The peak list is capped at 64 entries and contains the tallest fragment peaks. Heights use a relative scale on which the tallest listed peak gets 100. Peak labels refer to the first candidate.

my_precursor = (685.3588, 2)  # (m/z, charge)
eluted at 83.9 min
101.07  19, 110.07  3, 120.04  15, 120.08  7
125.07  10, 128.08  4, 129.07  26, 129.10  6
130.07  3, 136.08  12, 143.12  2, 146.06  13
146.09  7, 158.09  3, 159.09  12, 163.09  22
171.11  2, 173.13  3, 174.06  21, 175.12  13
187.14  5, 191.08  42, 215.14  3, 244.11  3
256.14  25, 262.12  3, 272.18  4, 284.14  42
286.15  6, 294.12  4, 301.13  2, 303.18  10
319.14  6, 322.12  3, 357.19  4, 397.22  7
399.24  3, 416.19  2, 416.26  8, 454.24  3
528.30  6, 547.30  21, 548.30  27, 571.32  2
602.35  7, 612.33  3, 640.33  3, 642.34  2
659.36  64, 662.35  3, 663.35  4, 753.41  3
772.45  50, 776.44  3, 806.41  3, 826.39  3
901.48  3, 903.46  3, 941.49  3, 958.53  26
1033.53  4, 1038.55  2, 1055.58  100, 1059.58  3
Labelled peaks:
101.07,a(2)
129.07,b(2)
143.12,internal-IG-CO
158.09,y(1)-NH3
159.09,Imm-W
171.11,internal-IG
175.12,y(1)
244.11,internal-GW
256.14,internal-WP-CO
284.14,internal-WP
286.15,y(3)-NH3
303.18,y(3)
357.19,internal-WIG
397.22,internal-PWI
399.24,y(4)-NH3
416.26,y(4)
454.24,internal-PWIG
528.30,y(9) 2+
640.33,internal-PWIGW
642.34,y(6)-NH3
659.36,y(6)
753.41,internal-PWIGWI
772.45,y(7)
958.53,y(8)
1038.55,y(9)-NH3
1055.58,y(9)
Ranked matches:
  GAWPWIGWIGAR, probability 99%
Calculated mass: 1368.7091 Da
Matched intensity: 61%
Precursor neutral mass: 1368.703 Da
Order taken from the database: G1-A2, G7-W8, G10-A11

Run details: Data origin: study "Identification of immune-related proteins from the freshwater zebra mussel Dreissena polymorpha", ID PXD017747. Taxon: Dreissena polymorpha. The peptides come from proteins digested with trypsin. Instrument used: Q Exactive HF.